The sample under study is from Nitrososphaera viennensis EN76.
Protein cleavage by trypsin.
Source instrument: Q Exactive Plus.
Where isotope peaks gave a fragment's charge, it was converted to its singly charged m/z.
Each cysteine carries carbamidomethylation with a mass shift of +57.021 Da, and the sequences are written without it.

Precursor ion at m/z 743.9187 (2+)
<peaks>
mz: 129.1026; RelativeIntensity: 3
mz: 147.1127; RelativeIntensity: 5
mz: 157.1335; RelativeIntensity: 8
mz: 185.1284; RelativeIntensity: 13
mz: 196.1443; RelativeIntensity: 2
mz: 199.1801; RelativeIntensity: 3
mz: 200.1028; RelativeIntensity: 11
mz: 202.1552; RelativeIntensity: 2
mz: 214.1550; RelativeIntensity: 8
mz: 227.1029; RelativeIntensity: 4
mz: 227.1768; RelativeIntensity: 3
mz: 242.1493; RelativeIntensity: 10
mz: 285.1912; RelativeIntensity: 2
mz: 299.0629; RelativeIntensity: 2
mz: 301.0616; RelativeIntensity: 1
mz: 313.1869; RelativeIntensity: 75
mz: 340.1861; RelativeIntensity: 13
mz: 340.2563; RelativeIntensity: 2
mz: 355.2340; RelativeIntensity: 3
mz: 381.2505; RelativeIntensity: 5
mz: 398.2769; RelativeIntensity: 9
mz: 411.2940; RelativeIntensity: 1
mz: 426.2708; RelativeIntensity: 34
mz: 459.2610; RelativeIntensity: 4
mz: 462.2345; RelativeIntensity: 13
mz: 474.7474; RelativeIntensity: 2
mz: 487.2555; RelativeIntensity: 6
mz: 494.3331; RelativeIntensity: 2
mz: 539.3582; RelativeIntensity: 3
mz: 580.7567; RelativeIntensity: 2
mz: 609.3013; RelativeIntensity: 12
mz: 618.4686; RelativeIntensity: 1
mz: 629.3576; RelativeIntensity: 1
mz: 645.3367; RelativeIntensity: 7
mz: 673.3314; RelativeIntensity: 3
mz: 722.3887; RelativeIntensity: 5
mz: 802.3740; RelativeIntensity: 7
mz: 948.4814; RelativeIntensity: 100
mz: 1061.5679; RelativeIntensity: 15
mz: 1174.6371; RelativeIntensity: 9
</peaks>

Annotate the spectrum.
- 129.10: y1-H2O
- 147.11: y1
- 157.13: a2
- 185.13: b2
- 199.18: internal LI-CO
- 200.10: internal AQ
- 214.16: internal QL-CO
- 227.10: internal PE
- 227.18: internal LI
- 242.15: internal QL
- 285.19: a3
- 313.19: b3
- 340.19: internal IPE
- 355.23: internal QLI
- 398.28: a4
- 426.27: b4
- 462.23: y3
- 474.75: y7++
- 487.26: internal PELF
- 539.36: b5
- 609.30: y4
- 673.33: internal PELFW
- 722.39: y5
- 802.37: internal PELFWE
- 948.48: y7
- 1061.57: y8

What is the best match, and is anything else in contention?
LAQLIPELFWEK
How sure: 99%
Next best: -

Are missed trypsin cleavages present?
None were missed.

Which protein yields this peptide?
Putative AAA+ ATPase associated with various cellular activities (NVIE_006870, A0A060HNY1), residues 544 to 555.

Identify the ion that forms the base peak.
At m/z 948.4814: y7, corresponding to the last 7 residues (PELFWEK), charge 1+.